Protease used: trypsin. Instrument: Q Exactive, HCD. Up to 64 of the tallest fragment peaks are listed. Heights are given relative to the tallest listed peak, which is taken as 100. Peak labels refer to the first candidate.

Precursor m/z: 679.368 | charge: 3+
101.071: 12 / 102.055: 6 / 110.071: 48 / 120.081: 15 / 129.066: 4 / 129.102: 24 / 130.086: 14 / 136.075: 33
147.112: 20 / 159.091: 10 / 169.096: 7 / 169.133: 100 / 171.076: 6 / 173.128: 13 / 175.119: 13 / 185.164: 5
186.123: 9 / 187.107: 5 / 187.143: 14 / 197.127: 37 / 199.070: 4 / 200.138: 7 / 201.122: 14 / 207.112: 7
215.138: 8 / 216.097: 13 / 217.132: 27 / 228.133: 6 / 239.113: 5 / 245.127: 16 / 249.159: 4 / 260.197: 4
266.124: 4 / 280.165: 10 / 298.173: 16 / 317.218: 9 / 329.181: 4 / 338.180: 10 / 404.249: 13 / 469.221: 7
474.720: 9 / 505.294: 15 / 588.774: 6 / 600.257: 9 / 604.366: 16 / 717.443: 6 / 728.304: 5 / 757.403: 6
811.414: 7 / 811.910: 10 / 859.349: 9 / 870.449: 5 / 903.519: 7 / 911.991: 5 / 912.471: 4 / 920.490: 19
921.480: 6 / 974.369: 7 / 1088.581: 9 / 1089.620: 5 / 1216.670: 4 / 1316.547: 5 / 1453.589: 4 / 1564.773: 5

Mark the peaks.
immonium Q = 101.071, immonium H = 110.071, y1-H2O = 129.102, y1-NH3 = 130.086, y1 = 147.112, immonium W = 159.091, a2 = 169.133, internal VT-CO = 173.128, b2 = 197.127, internal VQ-CO = 200.138, internal VT = 201.122, internal VQ = 228.133, internal TH = 239.113, y2 = 260.197, internal HQ = 266.124, b3-H2O = 280.165, b3 = 298.173, y3 = 317.218, internal TVQ = 329.181, y4 = 404.249, y5 = 505.294, y6 = 604.366, y7 = 717.443, b14-H2O++ = 757.403, y15-H2O++ = 811.414, y15-NH3++ = 811.910, y8 = 903.519, y17-NH3++ = 911.991, y17++ = 920.490, y11 = 1216.670

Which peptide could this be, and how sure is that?
PVTVQGTHQGQWIVTSGLK - confident, 99%

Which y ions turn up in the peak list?
y1, y2, y3, y4, y5, y6, y7, y8, y11 and y17.

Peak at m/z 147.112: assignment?
That peak, m/z 147.112, is y1: the last residue (K), charge 1+.

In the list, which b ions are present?
b2 and b3.